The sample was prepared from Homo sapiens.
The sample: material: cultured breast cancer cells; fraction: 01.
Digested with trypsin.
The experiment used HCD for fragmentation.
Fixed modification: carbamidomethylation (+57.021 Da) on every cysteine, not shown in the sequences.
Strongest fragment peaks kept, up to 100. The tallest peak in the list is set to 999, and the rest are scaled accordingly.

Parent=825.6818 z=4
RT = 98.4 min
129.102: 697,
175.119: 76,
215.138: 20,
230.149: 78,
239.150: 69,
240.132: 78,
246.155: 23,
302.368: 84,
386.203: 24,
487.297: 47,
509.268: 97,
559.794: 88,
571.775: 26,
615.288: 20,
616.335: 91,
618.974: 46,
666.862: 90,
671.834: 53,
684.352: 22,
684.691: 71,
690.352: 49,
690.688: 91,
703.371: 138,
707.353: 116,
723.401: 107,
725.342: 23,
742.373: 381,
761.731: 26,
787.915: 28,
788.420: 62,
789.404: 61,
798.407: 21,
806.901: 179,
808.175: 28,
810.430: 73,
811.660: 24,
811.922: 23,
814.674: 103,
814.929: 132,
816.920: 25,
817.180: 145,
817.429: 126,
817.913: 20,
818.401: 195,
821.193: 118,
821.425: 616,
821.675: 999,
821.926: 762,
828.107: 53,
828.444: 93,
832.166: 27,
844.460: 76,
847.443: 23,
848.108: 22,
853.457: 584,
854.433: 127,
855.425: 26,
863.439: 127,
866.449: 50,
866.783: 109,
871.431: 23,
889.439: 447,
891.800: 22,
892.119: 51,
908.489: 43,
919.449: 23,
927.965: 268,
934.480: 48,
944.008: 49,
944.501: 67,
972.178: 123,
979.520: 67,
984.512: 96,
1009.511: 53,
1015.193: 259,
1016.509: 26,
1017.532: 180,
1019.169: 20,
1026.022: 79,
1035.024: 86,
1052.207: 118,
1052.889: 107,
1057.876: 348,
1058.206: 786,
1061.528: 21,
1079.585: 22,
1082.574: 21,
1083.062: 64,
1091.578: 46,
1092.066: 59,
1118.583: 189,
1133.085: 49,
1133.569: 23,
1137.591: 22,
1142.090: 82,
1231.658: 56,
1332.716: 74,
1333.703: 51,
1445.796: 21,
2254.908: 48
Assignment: KQELQDERDSLAAQLEITLTKADSEQLAR - 0.99
Mods: none | Calculated monoisotopic mass: 3298.7005 Da | Precursor error: -0.7 ppm | Explained intensity: 82% | Bonds covered: 26 of 28 | Order not shown by the fragments: R8-D9, Q26-L27
Marked peaks: y1 175.119, y2 246.155, y4 487.297, y5 616.335, y6 703.371, y7 818.401, y8 889.439, y9 1017.532, y9 2+ 509.268, y10 1118.583, y10 2+ 559.794, y11 1231.658, y12 1332.716, y12 2+ 666.862, y13 1445.796, y13 2+ 723.401, y14 2+ 787.915, y15 2+ 844.460, y16 2+ 908.489, y17 2+ 944.008, y18 2+ 979.520, y20 2+ 1079.585, y22 3+ 810.430, y23 3+ 853.457, y24 3+ 891.800, y25 3+ 934.480, y26 3+ 972.178, y27 3+ 1015.193, y28 3+ 1057.876, b3 386.203, b6 742.373, b7 871.431, b9 2+ 571.775, b10 2+ 615.288, b11 2+ 671.834, b12 2+ 707.353, b14 2+ 806.901, b15 2+ 863.439, b16 2+ 927.965, b16 3+ 618.974, b17 2+ 984.512, b18 2+ 1035.024, b18 3+ 690.352, b19 2+ 1091.578, b20 2+ 1142.090, b20 3+ 761.731, b22 3+ 828.107, b23 3+ 866.449, b2-H2O 239.150, b2-NH3 240.132, b6-NH3 725.342, b8-H2O 1009.511, b15-H2O 2+ 854.433, b16-NH3 2+ 919.449, b18-H2O 2+ 1026.022, b19-H2O 2+ 1082.574, b19-NH3 2+ 1083.062, b20-H2O 2+ 1133.085, b20-NH3 2+ 1133.569, b24-H2O 2+ 1333.703, precursor-H2O 4+ 821.193, precursor-NH3 4+ 821.425, internal IT 215.138, internal TK 230.149, b18 3+ isotope 690.688, precursor-NH3 4+ isotope 821.675, precursor-NH3 4+ 2nd isotope 821.926, b22 3+ isotope 828.444, b23 3+ isotope 866.783, y17 2+ isotope 944.501, y28 3+ isotope 1058.206